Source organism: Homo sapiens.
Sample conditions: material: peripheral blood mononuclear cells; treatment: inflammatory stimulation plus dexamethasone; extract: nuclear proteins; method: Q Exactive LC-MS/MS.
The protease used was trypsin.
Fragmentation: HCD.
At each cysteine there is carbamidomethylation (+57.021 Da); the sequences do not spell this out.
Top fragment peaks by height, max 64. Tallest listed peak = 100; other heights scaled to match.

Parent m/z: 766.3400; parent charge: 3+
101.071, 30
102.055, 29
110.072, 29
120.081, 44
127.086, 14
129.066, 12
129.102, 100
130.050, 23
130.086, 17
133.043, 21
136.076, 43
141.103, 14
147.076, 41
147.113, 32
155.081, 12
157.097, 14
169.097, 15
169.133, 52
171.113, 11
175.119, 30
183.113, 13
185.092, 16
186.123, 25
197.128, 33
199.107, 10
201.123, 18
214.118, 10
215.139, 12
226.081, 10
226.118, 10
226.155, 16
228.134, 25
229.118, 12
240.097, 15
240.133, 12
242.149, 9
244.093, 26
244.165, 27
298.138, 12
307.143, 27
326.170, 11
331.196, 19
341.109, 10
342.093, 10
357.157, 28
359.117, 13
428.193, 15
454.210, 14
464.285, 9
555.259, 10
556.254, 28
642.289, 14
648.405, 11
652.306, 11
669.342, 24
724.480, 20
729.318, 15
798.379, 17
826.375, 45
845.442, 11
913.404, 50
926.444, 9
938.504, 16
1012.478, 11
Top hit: CPVAQLEQDDQ[Deamidated]VSPSSTFCK
Assignment confidence: 0.80
Also possible: CPVAQLEQ[Deamidated]DDQVSPSSTFCK 0.15
Localization is not certain.
Taxon: Homo sapiens
Peak annotations (first sequence):
101.071, 30 "imm(Q)"
102.055, 29 "imm(E)"
110.072, 29 "?"
120.081, 44 "imm(F)"
127.086, 14 "?"
129.066, 12 "?"
129.102, 100 "y1-H2O"
130.050, 23 "?"
130.086, 17 "y1-NH3"
133.043, 21 "a1"
136.076, 43 "?"
141.103, 14 "?"
147.076, 41 "?"
147.113, 32 "y1"
155.081, 12 "?"
157.097, 14 "?"
169.097, 15 "?"
169.133, 52 "?"
171.113, 11 "?"
175.119, 30 "?"
183.113, 13 "?"
185.092, 16 "?"
186.123, 25 "?"
197.128, 33 "?"
199.107, 10 "?"
201.123, 18 "?"
214.118, 10 "?"
215.139, 12 "?"
226.081, 10 "?"
226.118, 10 "?"
226.155, 16 "?"
228.134, 25 "?"
229.118, 12 "?"
240.097, 15 "?"
240.133, 12 "?"
242.149, 9 "?"
244.093, 26 "?"
244.165, 27 "?"
298.138, 12 "?"
307.143, 27 "y2"
326.170, 11 "?"
331.196, 19 "?"
341.109, 10 "?"
342.093, 10 "?"
357.157, 28 "b3"
359.117, 13 "internal QDD"
428.193, 15 "b4"
454.210, 14 "y3"
464.285, 9 "?"
555.259, 10 "y4"
556.254, 28 "b5"
642.289, 14 "y5"
648.405, 11 "?"
652.306, 11 "b6-NH3"
669.342, 24 "b6"
724.480, 20 "?"
729.318, 15 "y6"
798.379, 17 "b7"
826.375, 45 "y7"
845.442, 11 "?"
913.404, 50 "y8"
926.444, 9 "b8"
938.504, 16 "?"
1012.478, 11 "y9"